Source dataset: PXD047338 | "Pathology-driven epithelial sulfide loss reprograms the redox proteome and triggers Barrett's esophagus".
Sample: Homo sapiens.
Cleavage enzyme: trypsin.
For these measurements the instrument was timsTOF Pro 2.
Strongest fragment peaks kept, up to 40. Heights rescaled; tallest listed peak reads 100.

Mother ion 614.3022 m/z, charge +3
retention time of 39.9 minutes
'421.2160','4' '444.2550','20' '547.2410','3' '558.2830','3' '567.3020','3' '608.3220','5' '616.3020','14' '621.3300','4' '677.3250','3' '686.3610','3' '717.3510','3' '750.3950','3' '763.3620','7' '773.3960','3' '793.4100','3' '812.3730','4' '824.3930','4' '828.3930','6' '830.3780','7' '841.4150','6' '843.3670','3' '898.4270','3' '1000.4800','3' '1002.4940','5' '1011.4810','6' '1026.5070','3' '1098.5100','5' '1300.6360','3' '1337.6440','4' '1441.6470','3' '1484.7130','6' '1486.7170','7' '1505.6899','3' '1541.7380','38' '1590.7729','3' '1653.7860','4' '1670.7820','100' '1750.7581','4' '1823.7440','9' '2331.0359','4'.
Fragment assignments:
444.2550	y4
616.3020	y6
824.3930	y8-NH3
841.4150	y8
898.4270	y9
1000.4800	b10
1011.4810	y10
1337.6440	y13
1484.7130	y14
1541.7380	y15
1670.7820	y16
Ranking: {"GIEGFRGP[Oxidation]P[Oxidation]GPQGDP[Oxidation]GVR": "medium, 65%"}
Measured neutral mass: 1839.885 Da